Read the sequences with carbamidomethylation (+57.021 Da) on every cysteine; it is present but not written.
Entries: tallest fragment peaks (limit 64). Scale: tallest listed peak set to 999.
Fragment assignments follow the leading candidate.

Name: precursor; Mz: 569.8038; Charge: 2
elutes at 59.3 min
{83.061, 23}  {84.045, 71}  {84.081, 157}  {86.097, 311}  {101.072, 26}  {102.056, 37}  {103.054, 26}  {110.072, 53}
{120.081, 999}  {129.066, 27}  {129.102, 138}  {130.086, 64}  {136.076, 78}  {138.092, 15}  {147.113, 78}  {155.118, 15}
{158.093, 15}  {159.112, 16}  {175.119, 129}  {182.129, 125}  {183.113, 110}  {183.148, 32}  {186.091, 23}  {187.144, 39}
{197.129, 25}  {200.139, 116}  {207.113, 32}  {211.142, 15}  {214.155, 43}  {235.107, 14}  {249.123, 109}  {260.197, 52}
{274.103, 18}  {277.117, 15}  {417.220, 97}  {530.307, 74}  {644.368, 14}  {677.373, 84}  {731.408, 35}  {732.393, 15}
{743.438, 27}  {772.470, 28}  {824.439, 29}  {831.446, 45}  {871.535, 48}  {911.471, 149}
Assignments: y1 +R = 175.119, y4 +GNA = 417.220, y5 +L = 530.307, y6 +F = 677.373, y7 +F = 824.439, y8 +S = 911.471, y1-NH3 = 158.093, a1 = 101.072, a2 = 200.139, int. SF-CO = 207.113, int. SF = 235.107, imm(Q-NH3) = 84.045, imm(L/I) = 86.097, imm(F) = 120.081
Candidate: QVSFFLGNAR 99%
Mass error: -0.0 ppm
Matched intensity: 58%
Cleavages seen: 6 of 9
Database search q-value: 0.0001
Precursor neutral mass: 1137.593 Da

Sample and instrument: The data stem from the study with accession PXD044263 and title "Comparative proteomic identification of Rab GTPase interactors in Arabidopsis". Origin (species): Arabidopsis thaliana. Conditions of this sample: strain: Col-0; material: roots; treatment: naphthyl acetic acid; dose: 5 µM; time: 3 days after treatment (17 days growth); medium: 0.3x Murashige and Skoog, 1% sucrose, liquid; extract: anti-GFP co-immunoprecipitation of crosslinked microsomes. Proteins were cut into peptides with trypsin. Data were collected on Q Exactive.